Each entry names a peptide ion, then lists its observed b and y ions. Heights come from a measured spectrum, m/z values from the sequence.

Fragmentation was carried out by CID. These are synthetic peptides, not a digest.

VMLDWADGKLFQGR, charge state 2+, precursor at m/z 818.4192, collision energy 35
- mz 231.116 intensity 1 (b2)
- mz 232.140 intensity 1 (y2)
- mz 344.200 intensity 3 (b3)
- mz 360.199 intensity 17 (y3)
- mz 403.238 intensity 3 (y7++)
- mz 459.227 intensity 11 (b4)
- mz 460.751 intensity 5 (y8++)
- mz 496.270 intensity 3 (y9++)
- mz 507.267 intensity 35 (y4)
- mz 565.289 intensity 1 (b10++)
- mz 589.309 intensity 64 (y10++)
- mz 620.352 intensity 57 (y5)
- mz 645.307 intensity 11 (b5)
- mz 646.823 intensity 29 (y11++)
- mz 702.853 intensity 1 (b12++)
- mz 703.365 intensity 43 (y12++)
- mz 716.344 intensity 14 (b6)
- mz 731.363 intensity 3 (b13++)
- mz 748.446 intensity 10 (y6)
- mz 768.885 intensity 23 (y13++)
- mz 805.468 intensity 100 (y7)
- mz 831.371 intensity 10 (b7)
- mz 888.392 intensity 4 (b8)
- mz 920.495 intensity 68 (y8)
- mz 991.532 intensity 76 (y9)
- mz 1016.487 intensity 9 (b9)
- mz 1129.571 intensity 18 (b10)
- mz 1177.611 intensity 42 (y10)
- mz 1276.639 intensity 26 (b11)
- mz 1292.638 intensity 19 (y11)
- mz 1404.698 intensity 5 (b12)
- mz 1405.722 intensity 11 (y12)
- mz 1461.719 intensity 2 (b13)
- mz 1536.763 intensity 1 (y13)

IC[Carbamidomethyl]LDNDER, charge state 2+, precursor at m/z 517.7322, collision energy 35
- mz 175.119 intensity 2 (y1)
- mz 274.122 intensity 35 (b2)
- mz 304.162 intensity 23 (y2)
- mz 381.175 intensity 1 (y6++)
- mz 387.206 intensity 7 (b3)
- mz 419.188 intensity 2 (y3)
- mz 461.190 intensity 26 (y7++)
- mz 502.233 intensity 5 (b4)
- mz 533.231 intensity 7 (y4)
- mz 616.276 intensity 1 (b5)
- mz 648.258 intensity 28 (y5)
- mz 731.303 intensity 16 (b6)
- mz 761.342 intensity 100 (y6)
- mz 860.345 intensity 1 (b7)
- mz 921.373 intensity 9 (y7)

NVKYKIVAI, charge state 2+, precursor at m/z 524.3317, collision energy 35
- mz 203.139 intensity 38 (y2)
- mz 214.119 intensity 34 (b2)
- mz 253.142 intensity 1 (b4++)
- mz 272.197 intensity 1 (y5++)
- mz 302.207 intensity 8 (y3)
- mz 317.190 intensity 1 (b5++)
- mz 342.214 intensity 10 (b3)
- mz 353.729 intensity 1 (y6++)
- mz 373.732 intensity 3 (b6++)
- mz 415.292 intensity 14 (y4)
- mz 417.776 intensity 67 (y7++)
- mz 423.266 intensity 34 (b7++)
- mz 458.784 intensity 68 (b8++)
- mz 467.310 intensity 83 (y8++)
- mz 505.277 intensity 21 (b4)
- mz 543.386 intensity 16 (y5)
- mz 633.372 intensity 22 (b5)
- mz 706.450 intensity 90 (y6)
- mz 746.456 intensity 29 (b6)
- mz 834.545 intensity 100 (y7)
- mz 845.524 intensity 61 (b7)
- mz 916.561 intensity 14 (b8)
- mz 933.613 intensity 1 (y8)

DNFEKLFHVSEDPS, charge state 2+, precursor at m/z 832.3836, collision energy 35
- mz 318.130 intensity 5 (y3)
- mz 377.146 intensity 2 (b3)
- mz 447.172 intensity 1 (y4)
- mz 459.204 intensity 1 (y8++)
- mz 506.188 intensity 4 (b4)
- mz 516.251 intensity 5 (b8++)
- mz 534.204 intensity 7 (y5)
- mz 565.785 intensity 7 (b9++)
- mz 609.301 intensity 2 (b10++)
- mz 633.273 intensity 5 (y6)
- mz 634.283 intensity 3 (b5)
- mz 644.314 intensity 2 (y11++)
- mz 673.822 intensity 13 (b11++)
- mz 717.849 intensity 7 (y12++)
- mz 731.336 intensity 100 (b12++)
- mz 747.367 intensity 8 (b6)
- mz 770.332 intensity 22 (y7)
- mz 774.870 intensity 16 (y13++)
- mz 779.862 intensity 13 (b13++)

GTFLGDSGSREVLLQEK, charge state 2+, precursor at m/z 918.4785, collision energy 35
- mz 276.155 intensity 5 (y2)
- mz 306.145 intensity 3 (b3)
- mz 404.214 intensity 13 (y3)
- mz 419.229 intensity 3 (b4)
- mz 476.250 intensity 1 (b5)
- mz 489.736 intensity 1 (b10++)
- mz 507.801 intensity 1 (y8++)
- mz 517.298 intensity 34 (y4)
- mz 551.317 intensity 1 (y9++)
- mz 554.257 intensity 3 (b11++)
- mz 579.828 intensity 1 (y10++)
- mz 591.277 intensity 6 (b6)
- mz 603.791 intensity 3 (b12++)
- mz 623.344 intensity 74 (y11++)
- mz 630.382 intensity 37 (y5)
- mz 660.333 intensity 11 (b13++)
- mz 678.309 intensity 2 (b7)
- mz 680.857 intensity 4 (y12++)
- mz 709.368 intensity 14 (y13++)
- mz 716.875 intensity 4 (b14++)
- mz 729.451 intensity 18 (y6)
- mz 735.331 intensity 1 (b8)
- mz 780.904 intensity 4 (b15++)
- mz 845.426 intensity 15 (b16++)
- mz 858.493 intensity 7 (y7)
- mz 889.968 intensity 3 (y16++)
- mz 978.464 intensity 10 (b10)
- mz 1014.594 intensity 10 (y8)
- mz 1101.626 intensity 7 (y9)
- mz 1107.506 intensity 22 (b11)
- mz 1158.648 intensity 14 (y10)
- mz 1206.575 intensity 62 (b12)
- mz 1245.680 intensity 60 (y11)
- mz 1319.659 intensity 76 (b13)
- mz 1360.707 intensity 8 (y12)
- mz 1417.728 intensity 30 (y13)
- mz 1432.743 intensity 100 (b14)
- mz 1530.812 intensity 3 (y14)
- mz 1560.802 intensity 50 (b15)
- mz 1677.881 intensity 1 (y15)
- mz 1689.844 intensity 22 (b16)

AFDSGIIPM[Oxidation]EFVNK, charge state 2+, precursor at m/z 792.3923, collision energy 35
- mz 261.156 intensity 1 (y2)
- mz 334.140 intensity 2 (b3)
- mz 360.224 intensity 2 (y3)
- mz 421.172 intensity 1 (b4)
- mz 440.715 intensity 1 (y7++)
- mz 478.193 intensity 3 (b5)
- mz 497.257 intensity 1 (y8++)
- mz 507.293 intensity 2 (y4)
- mz 582.310 intensity 1 (y10++)
- mz 591.277 intensity 21 (b6)
- mz 625.826 intensity 1 (y11++)
- mz 636.335 intensity 2 (y5)
- mz 683.340 intensity 2 (y12++)
- mz 704.361 intensity 42 (b7)
- mz 756.874 intensity 3 (y13++)
- mz 783.371 intensity 13 (y6)
- mz 801.414 intensity 1 (b8)
- mz 880.423 intensity 100 (y7)
- mz 948.450 intensity 1 (b9)
- mz 993.507 intensity 37 (y8)
- mz 1077.492 intensity 2 (b10)
- mz 1106.591 intensity 4 (y9)
- mz 1163.613 intensity 5 (y10)
- mz 1224.561 intensity 1 (b11)
- mz 1250.645 intensity 3 (y11)
- mz 1323.629 intensity 4 (b12)
- mz 1365.672 intensity 2 (y12)
- mz 1437.672 intensity 2 (b13)
- mz 1512.740 intensity 1 (y13)

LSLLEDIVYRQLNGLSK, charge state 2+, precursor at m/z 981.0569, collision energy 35
- mz 314.207 intensity 6 (b3)
- mz 347.229 intensity 5 (y3)
- mz 404.250 intensity 22 (y4)
- mz 427.292 intensity 8 (b4)
- mz 458.272 intensity 1 (y8++)
- mz 518.293 intensity 30 (y5)
- mz 539.804 intensity 5 (y9++)
- mz 556.334 intensity 5 (b5)
- mz 589.338 intensity 2 (y10++)
- mz 631.377 intensity 19 (y6)
- mz 645.880 intensity 37 (y11++)
- mz 665.872 intensity 5 (b11++)
- mz 671.361 intensity 28 (b6)
- mz 703.394 intensity 27 (y12++)
- mz 722.414 intensity 5 (b12++)
- mz 759.436 intensity 21 (y7)
- mz 767.915 intensity 15 (y13++)
- mz 779.435 intensity 6 (b13++)
- mz 784.445 intensity 13 (b7)
- mz 807.946 intensity 32 (b14++)
- mz 824.457 intensity 34 (y14++)
- mz 864.488 intensity 4 (b15++)
- mz 883.513 intensity 11 (b8)
- mz 908.004 intensity 9 (b16++)
- mz 915.537 intensity 70 (y8)
- mz 1046.577 intensity 6 (b9)
- mz 1078.600 intensity 100 (y9)
- mz 1177.669 intensity 77 (y10)
- mz 1202.678 intensity 48 (b10)
- mz 1290.753 intensity 83 (y11)
- mz 1330.737 intensity 37 (b11)
- mz 1405.780 intensity 46 (y12)
- mz 1443.821 intensity 76 (b12)
- mz 1534.822 intensity 31 (y13)
- mz 1557.864 intensity 56 (b13)
- mz 1614.885 intensity 18 (b14)
- mz 1647.906 intensity 7 (y14)
- mz 1727.969 intensity 64 (b15)
- mz 1760.990 intensity 1 (y15)
- mz 1815.001 intensity 14 (b16)
- mz 1848.023 intensity 1 (y16)